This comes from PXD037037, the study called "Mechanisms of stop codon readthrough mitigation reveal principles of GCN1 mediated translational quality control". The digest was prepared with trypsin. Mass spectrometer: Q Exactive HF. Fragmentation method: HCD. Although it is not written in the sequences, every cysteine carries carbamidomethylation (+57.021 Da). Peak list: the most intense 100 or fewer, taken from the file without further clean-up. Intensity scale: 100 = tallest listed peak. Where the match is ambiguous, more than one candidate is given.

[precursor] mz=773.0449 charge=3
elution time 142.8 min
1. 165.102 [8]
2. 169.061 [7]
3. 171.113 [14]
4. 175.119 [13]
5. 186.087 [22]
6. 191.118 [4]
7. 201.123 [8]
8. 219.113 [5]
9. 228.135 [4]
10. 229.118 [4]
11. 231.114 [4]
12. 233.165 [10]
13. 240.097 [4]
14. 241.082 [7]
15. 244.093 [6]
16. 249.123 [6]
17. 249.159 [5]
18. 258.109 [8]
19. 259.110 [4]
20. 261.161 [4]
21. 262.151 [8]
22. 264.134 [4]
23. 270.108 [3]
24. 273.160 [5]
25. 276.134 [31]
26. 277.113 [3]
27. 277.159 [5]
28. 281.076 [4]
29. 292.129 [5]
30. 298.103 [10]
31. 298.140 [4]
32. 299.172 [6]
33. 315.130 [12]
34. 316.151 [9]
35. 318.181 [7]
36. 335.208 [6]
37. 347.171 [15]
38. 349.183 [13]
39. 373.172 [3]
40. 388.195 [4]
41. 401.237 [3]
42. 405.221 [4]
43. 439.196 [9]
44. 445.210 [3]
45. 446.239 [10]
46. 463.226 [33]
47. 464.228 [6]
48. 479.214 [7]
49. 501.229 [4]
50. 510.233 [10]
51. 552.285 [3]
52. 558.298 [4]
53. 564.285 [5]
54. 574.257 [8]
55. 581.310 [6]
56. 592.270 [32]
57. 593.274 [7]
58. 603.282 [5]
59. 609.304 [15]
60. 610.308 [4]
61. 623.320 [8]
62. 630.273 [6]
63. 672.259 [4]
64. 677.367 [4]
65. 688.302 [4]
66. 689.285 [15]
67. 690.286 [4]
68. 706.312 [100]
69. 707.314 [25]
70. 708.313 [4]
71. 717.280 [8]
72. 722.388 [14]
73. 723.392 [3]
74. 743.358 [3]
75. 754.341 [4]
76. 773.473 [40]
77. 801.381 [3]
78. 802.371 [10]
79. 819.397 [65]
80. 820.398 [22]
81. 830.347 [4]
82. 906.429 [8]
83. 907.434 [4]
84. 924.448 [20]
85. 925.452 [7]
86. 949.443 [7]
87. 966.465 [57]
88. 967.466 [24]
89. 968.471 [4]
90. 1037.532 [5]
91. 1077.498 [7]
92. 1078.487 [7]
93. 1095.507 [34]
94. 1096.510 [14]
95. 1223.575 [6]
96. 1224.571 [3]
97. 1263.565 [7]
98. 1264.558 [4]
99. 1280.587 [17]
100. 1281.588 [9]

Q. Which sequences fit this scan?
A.
1) VAFQYLSDIGQEFLNENSSR, 99%

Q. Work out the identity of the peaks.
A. b2 171.11; y1 175.12; int(GQ) 186.09; int(AF-28) 191.12; int(LS) 201.12; int(AF) 219.11; int(LN) 228.14; int(DI) 229.12; int(FL-28) 233.17; int(QE-18) 240.10; int(NE) 244.09; int(QE) 258.11; int(FL) 261.16; y2 262.15; int(QY-28) 264.13; int(FQ) 276.13; int(QY) 292.13; int(LSD-18) 298.14; int(IGQ) 299.17; int(GQE) 315.13; int(LSD) 316.15; b3 318.18; int(AFQ) 347.17; y3 349.18; int(SDIG) 373.17; int(FQY) 439.20; b4 446.24; y4 463.23; y4 13C 464.23; int(YLSD) 479.21; int(AFQY) 510.23; int(FQYL) 552.29; y5-18 574.26; a5 581.31; y5 592.27; y5 13C 593.27; y10-18(2+) 603.28; b5 609.30; b5 13C 610.31; y6-18 688.30; y6-17 689.29; y6-17 13C 690.29; y6 706.31; y6 13C 707.31; y6 13C2 708.31; b6 722.39; b6 13C 723.39; y7-18 801.38; y7-17 802.37; y7 819.40; y7 13C 820.40; b8-18 906.43; b8-18 13C 907.43; b8 924.45; b8 13C 925.45; y8-17 949.44; y8 966.47; y8 13C 967.47; y8 13C2 968.47; b9 1037.53; y9-18 1077.50; y9-17 1078.49; y9 1095.51; y9 13C 1096.51; y10 1223.58; y10 13C 1224.57; y11-17 1263.57; y11-17 13C 1264.56; y11 1280.59; y11 13C 1281.59

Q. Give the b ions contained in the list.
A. b2, b3, b4, b5, b6, b8 and b9.

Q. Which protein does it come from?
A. Vesicle-trafficking protein SEC22b (sec-22, Q94241, Caenorhabditis elegans), residues 83 to 102.